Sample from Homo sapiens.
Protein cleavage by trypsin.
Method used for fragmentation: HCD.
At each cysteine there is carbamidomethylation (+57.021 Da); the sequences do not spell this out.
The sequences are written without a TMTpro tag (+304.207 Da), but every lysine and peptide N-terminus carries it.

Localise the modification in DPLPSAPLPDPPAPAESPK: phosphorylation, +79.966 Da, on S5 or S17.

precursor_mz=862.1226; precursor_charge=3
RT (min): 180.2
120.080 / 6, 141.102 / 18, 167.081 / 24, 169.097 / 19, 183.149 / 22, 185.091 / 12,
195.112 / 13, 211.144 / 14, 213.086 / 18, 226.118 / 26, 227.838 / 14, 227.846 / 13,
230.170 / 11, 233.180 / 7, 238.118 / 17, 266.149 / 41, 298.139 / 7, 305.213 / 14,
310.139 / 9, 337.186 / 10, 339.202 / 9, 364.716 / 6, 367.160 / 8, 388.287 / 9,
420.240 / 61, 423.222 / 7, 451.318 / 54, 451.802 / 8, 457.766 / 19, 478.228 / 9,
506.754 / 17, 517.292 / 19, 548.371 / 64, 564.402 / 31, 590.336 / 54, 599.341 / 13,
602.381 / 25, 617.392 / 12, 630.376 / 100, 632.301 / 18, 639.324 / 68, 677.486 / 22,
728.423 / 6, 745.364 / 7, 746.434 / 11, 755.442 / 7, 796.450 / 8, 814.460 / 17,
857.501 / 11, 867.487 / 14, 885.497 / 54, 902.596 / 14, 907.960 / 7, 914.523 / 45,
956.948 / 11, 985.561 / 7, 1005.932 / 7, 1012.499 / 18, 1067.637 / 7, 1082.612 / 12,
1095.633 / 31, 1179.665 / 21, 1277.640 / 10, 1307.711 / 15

Take y9^2 at 639.324, b6 at 885.497 and b8 at 1095.633: this evidence fits S17 and not S5. The site is S17, and the peptide is written DPLPSAPLPDPPAPAES[Phospho]PK.

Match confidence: 0.99
Assigned peaks:
141.102,int. AP-CO
167.081,int. PS-H2O
169.097,int. AP
183.149,int. PL-CO
185.091,int. PS
195.112,int. PP
211.144,int. PL
213.086,int. PD
266.149,int. PPA
298.139,int. PAE
305.213,whole tag
310.139,int. PDP
337.186,int. PAPA
420.240,b1
423.222,int. PLPD
451.318,y1
457.766,y6-H3PO4^2
478.228,int. PDPPA
506.754,y6^2
517.292,b2
548.371,y2
590.336,y9-H3PO4^2
602.381,a3
617.392,y3-H3PO4
630.376,b3
639.324,y9^2
745.364,y11^2
746.434,y4-H3PO4
796.450,b5-H2O
814.460,b5
857.501,a6
867.487,b6-H2O
885.497,b6
914.523,y6-H3PO4
985.561,y7-H3PO4
1012.499,y6
1067.637,a8
1082.612,y8-H3PO4
1095.633,b8
1179.665,y9-H3PO4
1277.640,y9
1307.711,b10